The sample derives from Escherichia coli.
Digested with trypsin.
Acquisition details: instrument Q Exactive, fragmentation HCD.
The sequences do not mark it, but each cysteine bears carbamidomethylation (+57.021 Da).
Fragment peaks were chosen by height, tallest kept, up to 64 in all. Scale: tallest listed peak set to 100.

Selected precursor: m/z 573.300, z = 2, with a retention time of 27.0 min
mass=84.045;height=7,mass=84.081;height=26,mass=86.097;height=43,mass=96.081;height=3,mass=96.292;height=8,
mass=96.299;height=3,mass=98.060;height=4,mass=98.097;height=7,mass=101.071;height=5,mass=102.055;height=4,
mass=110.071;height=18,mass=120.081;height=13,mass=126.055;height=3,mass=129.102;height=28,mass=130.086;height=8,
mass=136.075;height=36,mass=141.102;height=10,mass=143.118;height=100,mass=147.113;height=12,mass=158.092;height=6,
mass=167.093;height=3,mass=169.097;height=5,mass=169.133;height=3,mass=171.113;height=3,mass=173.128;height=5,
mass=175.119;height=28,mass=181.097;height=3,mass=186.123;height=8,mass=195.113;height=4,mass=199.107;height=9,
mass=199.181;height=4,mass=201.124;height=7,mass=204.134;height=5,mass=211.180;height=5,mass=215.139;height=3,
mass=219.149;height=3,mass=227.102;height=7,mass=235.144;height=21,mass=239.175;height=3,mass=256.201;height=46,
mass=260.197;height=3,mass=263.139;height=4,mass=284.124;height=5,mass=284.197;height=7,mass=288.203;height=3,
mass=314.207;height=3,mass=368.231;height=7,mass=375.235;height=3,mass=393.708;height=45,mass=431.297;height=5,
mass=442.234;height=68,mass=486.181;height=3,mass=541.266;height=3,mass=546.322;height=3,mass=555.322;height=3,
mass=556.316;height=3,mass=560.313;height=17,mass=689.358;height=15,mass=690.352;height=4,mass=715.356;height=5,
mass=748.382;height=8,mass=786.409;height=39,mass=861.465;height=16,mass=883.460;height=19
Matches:
- YVPPEGQSLR, confident
Formula: C51H80N14O16 | Calculated mass: 1144.5877 Da | Intensity explained: 49% | Bond coverage: 7 of 9 | Organism: Escherichia coli
Peak assignments:
| m/z | ion |
|---|---|
| 175.119 | y1 |
| 288.203 | y2 |
| 375.235 | y3 |
| 560.313 | y5 |
| 689.358 | y6 |
| 786.409 | y7 |
| 393.708 | y7²⁺ |
| 883.460 | y8 |
| 442.234 | y8²⁺ |
| 263.139 | b2 |
| 158.092 | y1-NH3 |
| 235.144 | a2 |
| 173.128 | internal SL-CO |
| 195.113 | internal PP |
| 199.107 | internal PE-CO |
| 201.124 | internal SL |
| 227.102 | internal PE |
| 284.124 | internal PEG |
| 84.045 | Imm-E-H2O |
| 86.097 | Imm-L/I |
| 101.071 | Imm-Q |
| 102.055 | Imm-E |
| 136.075 | Imm-Y |